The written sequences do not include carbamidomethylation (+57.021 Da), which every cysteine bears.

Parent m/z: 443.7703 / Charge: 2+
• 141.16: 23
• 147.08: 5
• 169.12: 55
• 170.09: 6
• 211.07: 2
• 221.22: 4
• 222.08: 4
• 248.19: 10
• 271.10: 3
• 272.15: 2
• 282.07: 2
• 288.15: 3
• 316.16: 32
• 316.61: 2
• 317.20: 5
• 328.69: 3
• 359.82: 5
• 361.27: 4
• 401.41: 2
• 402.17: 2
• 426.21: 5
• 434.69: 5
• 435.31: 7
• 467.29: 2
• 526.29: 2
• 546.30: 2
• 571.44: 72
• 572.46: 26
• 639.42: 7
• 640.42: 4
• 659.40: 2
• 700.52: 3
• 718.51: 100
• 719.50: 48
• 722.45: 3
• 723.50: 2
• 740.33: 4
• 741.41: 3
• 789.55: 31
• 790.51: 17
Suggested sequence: PAFPLLTK
Certainty: 99%
Modifications: none | Formula: C44H71N9O10 | Monoisotopic mass: 885.5324 Da | Precursor error: -7.1 ppm | Matched intensity: 87% | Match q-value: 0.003 | Source protein: PSI domain-containing protein (AB1Y20_002843, A0AB34JA34) | Protein positions: 2015-2022 | Species: Prymnesium parvum | Measured neutral mass: 885.526 Da
Annotated peaks: [(718.51, "y6"), (571.44, "y5"), (169.12, "b2"), (719.50, "y6 iso1"), (316.16, "b3"), (789.55, "y7"), (572.46, "y5 iso1"), (141.16, "a2"), (790.51, "y7 iso1"), (248.19, "y2"), (639.42, "b6"), (359.82, "y6^2"), (147.08, "y1"), (361.27, "y3"), (740.33, "b7"), (288.15, "a3"), (722.45, "b7-H2O"), (700.52, "y6-H2O"), (526.29, "b5")]

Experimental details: Sampled organism(s): Prymnesium parvum. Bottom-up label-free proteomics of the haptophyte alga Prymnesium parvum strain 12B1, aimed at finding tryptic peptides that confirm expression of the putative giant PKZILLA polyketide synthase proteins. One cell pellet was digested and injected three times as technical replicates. Conditions of this sample: strain: 12B1; material: lyophilized cell pellet; extract: tryptic peptides (urea/SDS lysate). Enzyme: trypsin. Tandem mass spectra were obtained on Orbitrap Fusion by means of CID fragmentation. Expect fragment mass errors of up to 0.5 m/z.